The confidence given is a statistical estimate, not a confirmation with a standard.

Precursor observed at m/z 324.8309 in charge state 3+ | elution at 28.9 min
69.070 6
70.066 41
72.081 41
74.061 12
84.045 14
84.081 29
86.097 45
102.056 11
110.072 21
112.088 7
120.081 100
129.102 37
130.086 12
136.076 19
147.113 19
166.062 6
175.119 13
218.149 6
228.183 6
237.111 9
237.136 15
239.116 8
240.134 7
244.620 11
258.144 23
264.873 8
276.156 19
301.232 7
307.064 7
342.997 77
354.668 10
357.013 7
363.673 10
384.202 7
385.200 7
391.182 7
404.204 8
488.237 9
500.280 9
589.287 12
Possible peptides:
  FVHTPDEK - near certain
Molecular formula: C44H65N11O14 | Mass error: -0.4 ppm | Protein match: Cytosol non-specific dipeptidase (PBR_1048, D8DSW7) | Location: 456-463 | Residues the ladder does not order: F1-V2
Fragment ions: 70.066 = imm P | 72.081 = imm V | 74.061 = y1++ | 84.045 = imm E-H2O | 84.081 = imm K-NH3 | 102.056 = imm E | 110.072 = imm H | 120.081 = imm F | 129.102 = y1-H2O | 130.086 = y1-NH3 | 147.113 = y1 | 237.136 = VH internal | 239.116 = HT internal | 244.620 = y4++ | 258.144 = y2-H2O | 276.156 = y2 | 354.668 = y6-H2O++ | 363.673 = y6++ | 384.202 = b3 | 391.182 = y3 | 404.204 = y7-H2O++ | 488.237 = y4 | 589.287 = y5

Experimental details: The sample was sourced from Segatella baroniae B14. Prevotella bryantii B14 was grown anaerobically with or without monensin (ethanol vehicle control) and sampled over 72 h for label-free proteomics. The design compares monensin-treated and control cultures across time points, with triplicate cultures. Experimental condition: strain: B14; material: cells; medium: M2-B. The protein sample was treated with trypsin for digestion. Fragment spectra were generated by HCD and measured on Q Exactive HF.